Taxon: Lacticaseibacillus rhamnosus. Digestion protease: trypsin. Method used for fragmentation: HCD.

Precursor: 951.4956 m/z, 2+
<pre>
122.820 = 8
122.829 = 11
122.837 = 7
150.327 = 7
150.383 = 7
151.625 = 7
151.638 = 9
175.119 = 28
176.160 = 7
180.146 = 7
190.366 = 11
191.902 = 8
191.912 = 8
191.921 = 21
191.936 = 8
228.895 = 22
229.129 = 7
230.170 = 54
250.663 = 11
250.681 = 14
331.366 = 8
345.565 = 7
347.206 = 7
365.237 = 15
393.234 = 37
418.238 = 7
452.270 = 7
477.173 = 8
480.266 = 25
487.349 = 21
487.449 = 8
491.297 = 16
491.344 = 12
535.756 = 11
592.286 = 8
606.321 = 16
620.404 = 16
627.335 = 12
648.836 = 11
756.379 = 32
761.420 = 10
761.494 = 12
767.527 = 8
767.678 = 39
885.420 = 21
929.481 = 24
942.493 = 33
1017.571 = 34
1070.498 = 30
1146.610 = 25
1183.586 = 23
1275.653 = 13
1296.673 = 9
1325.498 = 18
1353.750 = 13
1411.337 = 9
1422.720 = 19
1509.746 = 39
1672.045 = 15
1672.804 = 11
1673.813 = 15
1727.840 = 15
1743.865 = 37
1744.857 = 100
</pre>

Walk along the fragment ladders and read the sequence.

Given a precursor m/z of 951.4956 and a charge of 2+, the neutral mass equals 1900.977 Da.

Take water plus a proton (19.018) as the start and read the y series from the C-terminus:
y1 175.119: +156.101 = R
y3 347.206: +172.087 = a gap that could be A + T
y4 418.238: +71.032 = A
y6 606.321: +188.083 = a gap that could be S + T
y? 1017.571: +411.250 = a gap (residues unknown)
y? 1146.610: +129.039 = E
y? 1275.653: +129.043 = E
y? 1422.720: +147.067 = F
y? 1509.746: +87.026 = S
Last y ion to MH+: 392.24 = Y with the terminal +229.16

From the N-terminus, the b series, with one proton (1.007) as its origin:
b1 393.234: +392.227 = Y with the terminal +229.16
b2 480.266: +87.032 = S
b3 627.335: +147.069 = F
b4 756.379: +129.044 = E
b5 885.420: +129.041 = E
b7 1070.498: +185.078 = a gap that could be A + N, or G + Q
b8 1183.586: +113.088 = L/I
b9 1296.673: +113.087 = L/I

That gives (tmt)-YSFEE[185.078 Da]LL[188.083 Da]A[172.087 Da]R; these steps do not settle the rest. Leu and Ile weigh the same, so both are written L.

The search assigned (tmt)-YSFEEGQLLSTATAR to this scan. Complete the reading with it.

The gap of 185.078 is GQ, calculated 185.080.
The gap of 188.083 is ST, calculated 188.080.
The gap of 172.087 is TA, calculated 172.085.
Peptide mass: 1900.973 Da (calculated).

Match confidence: 0.99
Matched peaks: 175.119 [y1] | 347.206 [y3] | 418.238 [y4] | 606.321 [y6] | 1017.571 [y10] | 1146.610 [y11] | 1275.653 [y12] | 1422.720 [y13] | 1509.746 [y14] | 393.234 [b1] | 480.266 [b2] | 627.335 [b3] | 756.379 [b4] | 885.420 [b5] | 1070.498 [b7] | 1183.586 [b8] | 1296.673 [b9] | 229.129 [y2-NH3] | 365.237 [a1] | 452.270 [a2] | 942.493 [precursor-H2O^2] | 230.170 [intact tag]